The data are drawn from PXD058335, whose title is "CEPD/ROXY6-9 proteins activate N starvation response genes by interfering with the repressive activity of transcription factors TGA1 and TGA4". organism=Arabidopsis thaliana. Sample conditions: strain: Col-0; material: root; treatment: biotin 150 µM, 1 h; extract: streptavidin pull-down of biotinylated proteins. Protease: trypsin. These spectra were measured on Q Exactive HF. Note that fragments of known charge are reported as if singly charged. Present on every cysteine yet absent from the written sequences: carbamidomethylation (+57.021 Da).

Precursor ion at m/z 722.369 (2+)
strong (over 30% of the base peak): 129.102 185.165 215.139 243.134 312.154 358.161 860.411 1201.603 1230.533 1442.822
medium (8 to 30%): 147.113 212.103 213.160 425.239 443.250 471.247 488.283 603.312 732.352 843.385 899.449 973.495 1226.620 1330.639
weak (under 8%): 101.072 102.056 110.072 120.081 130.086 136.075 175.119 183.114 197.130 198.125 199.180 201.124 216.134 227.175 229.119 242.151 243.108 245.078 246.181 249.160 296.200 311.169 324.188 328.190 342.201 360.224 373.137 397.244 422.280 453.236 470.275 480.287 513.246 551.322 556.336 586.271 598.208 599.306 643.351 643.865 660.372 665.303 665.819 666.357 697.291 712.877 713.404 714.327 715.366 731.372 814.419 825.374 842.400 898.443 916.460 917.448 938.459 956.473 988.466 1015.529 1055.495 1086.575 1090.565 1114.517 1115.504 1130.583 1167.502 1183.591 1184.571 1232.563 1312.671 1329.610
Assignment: IES(fo)LIQEDQNVK (confidence 90%)
Formula: C61H102N16O24; Calculated monoisotopic mass: 1442.7253 Da; Matched intensity: 51%; Measured neutral mass: 1442.723 Da; Order not shown by the fragments: none
Peak assignments: 147.11 [y(1)], 246.18 [y(2)], 360.22 [y(3)], 488.28 [y(4)], 603.31 [y(5)], 732.35 [y(6)], 860.41 [y(7)], 973.50 [y(8)], 1086.58 [y(9)], 1201.60 [y(10)], 1330.64 [y(11)], 243.13 [b(2)], 358.16 [b(3)], 471.25 [b(4)], 129.10 [y(1)-H2O], 130.09 [y(1)-NH3], 470.28 [y(4)-H2O], 842.40 [y(7)-H2O], 843.39 [y(7)-NH3], 1183.59 [y(10)-H2O], 1184.57 [y(10)-NH3], 453.24 [b(4)-H2O], 215.14 [a(2)], 443.25 [a(4)], 199.18 [LI-CO internal], 201.12 [S(fo)L-CO internal], 227.18 [LI internal], 229.12 [S(fo)L internal], 242.15 [IQ internal], 243.11 [QN internal], 245.08 [ES(fo) internal], 342.20 [S(fo)LI internal], 373.14 [QED internal], 101.07 [imm. Q], 102.06 [imm. E]